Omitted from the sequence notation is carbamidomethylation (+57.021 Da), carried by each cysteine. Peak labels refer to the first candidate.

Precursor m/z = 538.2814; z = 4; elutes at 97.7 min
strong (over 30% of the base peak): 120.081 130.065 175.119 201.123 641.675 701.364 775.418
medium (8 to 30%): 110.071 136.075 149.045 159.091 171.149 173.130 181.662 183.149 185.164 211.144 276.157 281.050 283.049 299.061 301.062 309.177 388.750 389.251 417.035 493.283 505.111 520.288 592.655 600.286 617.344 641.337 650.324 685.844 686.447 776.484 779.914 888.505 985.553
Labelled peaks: 175.119: y1 +R | 389.251: y3 +TL | 520.288: y4 +M | 617.344: y5 +P | 309.177: y5²⁺ | 775.418: y7 +SA | 888.505: y8 +L | 985.553: y9 +P | 493.283: y9²⁺ | 641.337: y17³⁺ | 201.123: a2 | 183.149: int PL-CO | 211.144: int PL | 110.071: imm(H) | 120.081: imm(F) | 641.675: y17³⁺+i
Proposed peptide: DLFSEHVSLHPLSAPMTLR, probability 90%
Modified residues: none
Formula: C96H152N26O28S
Cleavages seen: 8 of 18
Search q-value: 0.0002
Organism: Mycobacterium tuberculosis
Order not shown by the fragments: D1-L2, F3-H10, S13-A14, T17-L18

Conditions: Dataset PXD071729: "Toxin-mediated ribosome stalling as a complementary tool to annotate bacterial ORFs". Sample species: Mycobacterium tuberculosis H37Rv. The sample was digested using trypsin. Measured on Orbitrap Eclipse.